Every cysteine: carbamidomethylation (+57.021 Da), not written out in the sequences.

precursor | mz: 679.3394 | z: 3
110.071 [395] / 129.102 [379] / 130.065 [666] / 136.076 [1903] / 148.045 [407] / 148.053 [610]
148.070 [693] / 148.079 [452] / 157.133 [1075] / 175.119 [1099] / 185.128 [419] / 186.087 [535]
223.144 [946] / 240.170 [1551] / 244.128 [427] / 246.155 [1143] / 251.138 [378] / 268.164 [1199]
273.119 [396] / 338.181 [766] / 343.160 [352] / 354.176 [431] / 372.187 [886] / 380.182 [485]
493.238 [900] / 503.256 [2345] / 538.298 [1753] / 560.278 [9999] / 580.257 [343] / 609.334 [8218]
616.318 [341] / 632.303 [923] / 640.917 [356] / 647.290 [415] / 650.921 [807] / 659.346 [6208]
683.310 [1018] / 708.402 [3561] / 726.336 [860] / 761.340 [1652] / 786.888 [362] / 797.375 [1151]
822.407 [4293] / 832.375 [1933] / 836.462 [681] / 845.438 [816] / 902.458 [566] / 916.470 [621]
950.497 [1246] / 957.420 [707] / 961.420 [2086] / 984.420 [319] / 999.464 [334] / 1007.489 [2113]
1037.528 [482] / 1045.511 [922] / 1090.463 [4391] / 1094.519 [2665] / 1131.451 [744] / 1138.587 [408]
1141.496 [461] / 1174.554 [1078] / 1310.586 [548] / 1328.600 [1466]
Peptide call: DKQPEQATTSNQVASLYR [firm]
Mods: none | Theoretical neutral mass: 2034.9970 Da | Intensity explained: 30% | Backbone bonds with an ion: 13 of 17 | Protein match: DNA ligase 1 (Lig1, P37913) | Location: 879-896 | Measured neutral mass: 2034.996 Da | Stretches of unproven order: D1-K2, P4-Q6, S15-L16
Explained peaks:
- y1, 175.119
- y2, 338.181
- y4, 538.298
- y5, 609.334
- y6, 708.402
- y7, 836.462
- y8, 950.497
- y9, 1037.528
- y10, 1138.587
- b2, 244.128
- b3, 372.187
- b6, 726.336
- b7, 797.375
- b9, 999.464
- b12, 1328.600
- b3-H2O, 354.176
- b12-H2O, 1310.586
- imm Y, 136.076

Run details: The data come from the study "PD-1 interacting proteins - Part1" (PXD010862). Organism(s): Mus musculus. Short-term expanded CD4+ T cells were lysed in n-dodecyl-β-maltoside buffer. Affinity purification was on Strep-Tactin beads with D-biotin elution, then tryptic digestion. Analysis was on an Orbitrap Fusion Lumos using DDA HCD for the spectral library and SWATH-MS for quantification. Experimental condition: material: CD4+ effector T cells; extract: Strep-Tactin affinity purification of PD-1 complexes. Peptides were generated by digestion with trypsin. For these measurements the instrument was Orbitrap Fusion Lumos. Note that fragments of known charge are reported as if singly charged.